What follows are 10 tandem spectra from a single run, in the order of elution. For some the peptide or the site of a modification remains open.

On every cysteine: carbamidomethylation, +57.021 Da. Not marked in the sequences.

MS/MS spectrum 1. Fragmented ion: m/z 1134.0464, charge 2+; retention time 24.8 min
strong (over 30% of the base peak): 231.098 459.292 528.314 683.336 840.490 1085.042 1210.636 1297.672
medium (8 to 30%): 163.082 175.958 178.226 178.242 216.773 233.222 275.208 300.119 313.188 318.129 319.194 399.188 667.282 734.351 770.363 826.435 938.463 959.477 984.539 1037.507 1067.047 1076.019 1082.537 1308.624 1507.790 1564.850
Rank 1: TESVTSGPLSPEGSPSKS(ph)PSKK (prob. 95%)
Precursor neutral mass: 2266.078 Da
Residues whose order the peaks leave open: T1-E2, V4-S10, P11-E12, G13-S14, P15-S18, P19-S20
Fragment assignments: {"b2": 231.098, "y2": 275.208, "b3-H2O": 300.119, "internal PSK": 313.188, "b3": 318.129, "b4-H2O": 399.188, "y4": 459.292, "y5-H3PO4": 528.314, "y17-H3PO4++": 826.435, "y8-H3PO4": 840.490, "y8": 938.463, "b10": 959.477, "y10-H3PO4": 984.539, "y10": 1082.537, "precursor-H3PO4++": 1085.042, "y12-H3PO4": 1210.636, "y13-H3PO4": 1297.672, "y12": 1308.624, "y15-H3PO4": 1507.790, "y16-H3PO4": 1564.850}

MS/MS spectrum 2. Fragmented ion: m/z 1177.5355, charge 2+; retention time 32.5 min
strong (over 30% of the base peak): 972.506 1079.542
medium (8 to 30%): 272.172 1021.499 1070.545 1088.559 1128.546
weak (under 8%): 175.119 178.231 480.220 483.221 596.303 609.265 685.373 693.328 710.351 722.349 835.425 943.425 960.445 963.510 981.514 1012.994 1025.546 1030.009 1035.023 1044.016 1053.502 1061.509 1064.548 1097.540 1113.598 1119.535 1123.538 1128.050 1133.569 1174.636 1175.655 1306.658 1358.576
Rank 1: VDHGAEIITQS(ph)PSRSSVAS(ph)PR (prob. 75%); or VDHGAEIITQS(ph)PSRSS(ph)VASPR (prob. 5%); or VDHGAEIITQS(ph)PSRS(ph)SVASPR (prob. 5%)
These differ only in where the modification sits.
Precursor neutral mass: 2353.056 Da
Fragment assignments for the first candidate: {"y1": 175.119, "y2": 272.172, "b5": 480.220, "b6": 609.265, "y7-H3PO4": 685.373, "b7": 722.349, "b8": 835.425, "y19-H3PO4++": 1021.499, "y10-H3PO4": 1025.546, "b10": 1064.548, "y10": 1123.538, "precursor-H3PO4++": 1128.546, "b11-H3PO4": 1133.569}

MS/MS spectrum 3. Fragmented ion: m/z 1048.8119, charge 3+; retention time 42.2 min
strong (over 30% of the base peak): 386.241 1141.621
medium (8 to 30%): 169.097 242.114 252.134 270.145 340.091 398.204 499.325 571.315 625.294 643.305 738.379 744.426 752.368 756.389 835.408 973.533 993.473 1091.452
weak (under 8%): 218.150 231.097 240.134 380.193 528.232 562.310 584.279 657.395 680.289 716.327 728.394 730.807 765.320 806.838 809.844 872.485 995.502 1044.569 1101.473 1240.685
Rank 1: SAT(ph)PATDGRAT(ph)PATEESTVPATQSSALPAAK (prob. 35%); or S(ph)ATPATDGRAT(ph)PATEESTVPATQSSALPAAK (prob. 35%); or S(ph)ATPAT(ph)DGRATPATEESTVPATQSSALPAAK (prob. 5%); or SAT(ph)PAT(ph)DGRATPATEESTVPATQSSALPAAK (prob. 5%)
These differ only in where the modification sits.
Precursor neutral mass: 3143.414 Da
Fragment assignments for the first candidate: {"internal PA": 169.097, "y2": 218.150, "internal TE": 231.097, "internal PAA": 240.134, "b3-H3PO4": 242.114, "internal PAT-H2O": 252.134, "internal PAT": 270.145, "b3": 340.091, "y4": 386.241, "internal PATQ": 398.204, "y5": 499.325, "internal PATEE": 528.232, "y12-H2O++": 562.310, "y12++": 571.315, "y7": 657.395, "y8": 744.426, "b16-H3PO4++": 809.844, "y9": 872.485, "y10": 973.533, "y11": 1044.569, "b11-H3PO4": 1091.452, "y12": 1141.621, "y13": 1240.685}

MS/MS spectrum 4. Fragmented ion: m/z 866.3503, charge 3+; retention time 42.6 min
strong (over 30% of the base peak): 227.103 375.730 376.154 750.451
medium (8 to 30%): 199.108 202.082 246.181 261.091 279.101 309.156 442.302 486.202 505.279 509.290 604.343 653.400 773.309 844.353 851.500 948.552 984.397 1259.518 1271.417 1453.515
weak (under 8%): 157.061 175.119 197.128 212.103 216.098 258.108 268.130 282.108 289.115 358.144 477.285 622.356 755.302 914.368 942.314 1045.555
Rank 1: SNSQCDS(ph)HDEEIS(ph)PTPPNPVVK (prob. 75%); or SNS(ph)QCDSHDEEIS(ph)PTPPNPVVK (prob. 15%)
These differ only in where the modification sits.
Precursor neutral mass: 2596.029 Da
Fragment assignments for the first candidate: {"b2": 202.082, "y2": 246.181, "b3": 289.115, "internal PPN": 309.156, "y7++": 375.730, "y4": 442.302, "internal PPNPV": 505.279, "y10-H3PO4++": 509.290, "internal PPNPVV": 604.343, "y6": 653.400, "y7": 750.451, "y8": 851.500, "y9": 948.552, "b11-H3PO4": 1271.417}

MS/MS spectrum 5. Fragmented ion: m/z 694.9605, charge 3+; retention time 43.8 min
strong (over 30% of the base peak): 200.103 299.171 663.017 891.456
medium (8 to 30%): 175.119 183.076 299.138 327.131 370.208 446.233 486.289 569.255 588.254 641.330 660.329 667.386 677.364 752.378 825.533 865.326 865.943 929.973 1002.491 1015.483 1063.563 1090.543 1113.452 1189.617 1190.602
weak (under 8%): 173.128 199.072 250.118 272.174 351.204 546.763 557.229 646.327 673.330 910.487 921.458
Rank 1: unidentified
Precursor neutral mass: 2081.860 Da
Some peaks fit a peptide that may have been co-isolated: AQVAQPGGDTIFGK, charge 2, m/z 694.86; its peaks: b2 200.103, b3 299.171, y3 351.204, b4 370.208, y9 891.456, y12 1189.617

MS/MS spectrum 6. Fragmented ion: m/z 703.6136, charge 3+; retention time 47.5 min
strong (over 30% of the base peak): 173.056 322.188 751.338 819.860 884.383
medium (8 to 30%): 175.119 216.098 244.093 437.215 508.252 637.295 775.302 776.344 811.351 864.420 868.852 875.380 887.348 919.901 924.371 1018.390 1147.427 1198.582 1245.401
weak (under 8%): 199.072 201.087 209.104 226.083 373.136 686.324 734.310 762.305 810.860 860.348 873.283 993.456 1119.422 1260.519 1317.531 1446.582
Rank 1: DGAESSRDS(ph)MEINEADFR (prob. 60%); or DGAESS(ph)RDSMEINEADFR (prob. 35%)
These differ only in where the modification sits.
Precursor neutral mass: 2107.819 Da
Fragment assignments for the first candidate: {"b2": 173.056, "y1": 175.119, "internal AE": 201.087, "a3": 216.098, "b3-H2O": 226.083, "b3": 244.093, "y2": 322.188, "b4": 373.136, "y3": 437.215, "y4": 508.252, "y5": 637.295, "y6-NH3": 734.310, "y6": 751.338, "y13-H3PO4++": 776.344, "y14-H3PO4++": 819.860, "y7": 864.420, "y14++": 868.852, "y15-H3PO4++": 884.383, "b9-H3PO4": 887.348, "y16-H3PO4++": 919.901, "y15-H2O++": 924.371, "y8": 993.456, "b10-H3PO4": 1018.390, "b11-H3PO4": 1147.427, "b11": 1245.401, "b12-H3PO4": 1260.519}

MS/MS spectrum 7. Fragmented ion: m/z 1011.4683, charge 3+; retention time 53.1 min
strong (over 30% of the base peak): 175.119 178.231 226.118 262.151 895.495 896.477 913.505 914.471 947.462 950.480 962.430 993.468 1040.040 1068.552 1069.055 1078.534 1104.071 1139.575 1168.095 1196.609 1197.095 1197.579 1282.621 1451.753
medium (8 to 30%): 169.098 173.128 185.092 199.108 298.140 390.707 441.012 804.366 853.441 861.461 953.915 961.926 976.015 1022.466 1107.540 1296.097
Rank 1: TAS(ph)EGDGGAAGGAGTAGGRPMSVAGSPLSPGPVR (prob. 50%); or T(ph)ASEGDGGAAGGAGTAGGRPMSVAGSPLSPGPVR (prob. 40%)
These differ only in where the modification sits.
Precursor neutral mass: 3031.383 Da
Fragment assignments for the first candidate: {"y1": 175.119, "y18++": 861.461, "y21++": 976.015, "y23++": 1040.040, "y24++": 1068.552, "y24++ isotope": 1069.055, "y25++": 1104.071, "y26++": 1139.575, "y27++": 1168.095, "y28++": 1196.609, "y30++": 1282.621, "y15": 1451.753}

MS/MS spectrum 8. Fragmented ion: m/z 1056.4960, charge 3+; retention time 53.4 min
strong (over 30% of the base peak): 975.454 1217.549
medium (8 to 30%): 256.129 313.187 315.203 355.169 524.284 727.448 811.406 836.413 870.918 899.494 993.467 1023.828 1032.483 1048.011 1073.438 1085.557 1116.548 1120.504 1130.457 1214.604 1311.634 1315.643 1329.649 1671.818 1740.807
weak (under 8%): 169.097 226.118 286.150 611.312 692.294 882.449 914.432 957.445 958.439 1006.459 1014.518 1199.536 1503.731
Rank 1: TPSSPSKS(ph)PASFEIPASTTEADGDGLNKPAK (prob. 30%); or T(ph)PSSPSKSPASFEIPASTTEADGDGLNKPAK (prob. 20%); or TPSS(ph)PSKSPASFEIPASTTEADGDGLNKPAK (prob. 20%); or TPS(ph)SPSKSPASFEIPASTTEADGDGLNKPAK (prob. 5%)
These differ only in where the modification sits.
Precursor neutral mass: 3166.466 Da
Fragment assignments for the first candidate: {"internal PAS": 256.129, "internal PSK": 313.187, "y3": 315.203, "b13++": 692.294, "y7": 727.448, "y17++": 836.413, "y9": 899.494, "y10": 1014.518, "y11": 1085.557, "y12": 1214.604, "y13": 1315.643, "y15": 1503.731, "y17": 1671.818}

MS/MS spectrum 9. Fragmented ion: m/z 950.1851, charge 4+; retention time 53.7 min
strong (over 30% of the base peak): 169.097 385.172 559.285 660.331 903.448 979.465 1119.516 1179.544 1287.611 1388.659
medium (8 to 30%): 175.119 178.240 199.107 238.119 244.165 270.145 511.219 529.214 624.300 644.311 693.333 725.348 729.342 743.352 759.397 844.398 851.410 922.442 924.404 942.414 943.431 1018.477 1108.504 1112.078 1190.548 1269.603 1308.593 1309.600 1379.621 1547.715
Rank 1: SAT(ph)PATDGSATPATDGSVTPATDGSITPATDGSVTPATDR (prob. 30%); or SATPATDGSAT(ph)PATDGSVTPATDGSITPATDGSVTPATDR (prob. 20%); or S(ph)ATPATDGSATPATDGSVTPATDGSITPATDGSVTPATDR (prob. 15%); or SATPATDGS(ph)ATPATDGSVTPATDGSITPATDGSVTPATDR (prob. 10%)
These differ only in where the modification sits.
Precursor neutral mass: 3796.711 Da
Fragment assignments for the first candidate: {"internal PA": 169.097, "y1": 175.119, "internal TP": 199.107, "internal PAT": 270.145, "internal PATD": 385.172, "y5": 559.285, "y13++": 644.311, "y6": 660.331, "y7": 759.397, "y9": 903.448, "y19-H2O++": 922.442, "b11-H3PO4": 942.414, "y10": 1018.477, "y11": 1119.516, "y12": 1190.548, "y13-H2O": 1269.603, "y13": 1287.611, "y14": 1388.659}

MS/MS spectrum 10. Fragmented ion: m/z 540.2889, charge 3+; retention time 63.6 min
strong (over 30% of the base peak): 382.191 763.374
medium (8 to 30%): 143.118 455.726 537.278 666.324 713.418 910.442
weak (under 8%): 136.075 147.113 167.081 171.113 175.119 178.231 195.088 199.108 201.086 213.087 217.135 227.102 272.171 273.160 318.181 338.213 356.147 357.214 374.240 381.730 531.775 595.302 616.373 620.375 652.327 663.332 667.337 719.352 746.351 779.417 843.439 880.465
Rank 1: EALKIS(ph)PSPELNLK (prob. 75%); or EALKISPS(ph)PELNLK (prob. 15%)
These differ only in where the modification sits.
Precursor neutral mass: 1617.845 Da
Fragment assignments for the first candidate: {"y1": 147.113, "b2": 201.086, "y6++": 357.214, "y3": 374.240, "y5": 616.373, "y6": 713.418, "y8-NH3": 880.465}
Likely also present: GLFPENFTR, charge 2, m/z 540.78; its peaks: b2 171.113, y1 175.119, b3 318.181, y4 537.278, y5 666.324, y6 763.374, y7 910.442

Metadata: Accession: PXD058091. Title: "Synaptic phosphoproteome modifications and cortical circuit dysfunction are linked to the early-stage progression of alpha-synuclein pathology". The sample material stems from Mus musculus. Sample conditions: strain: C57; material: sensorimotor cortex homogenate; treatment: alpha-synuclein preformed fibrils; time: 3 months post-injection; extract: phosphopeptide enrichment (PolyMAC). Proteins were cut into peptides with trypsin. Spectra were acquired by HCD fragmentation; the instrument was Orbitrap Fusion Lumos.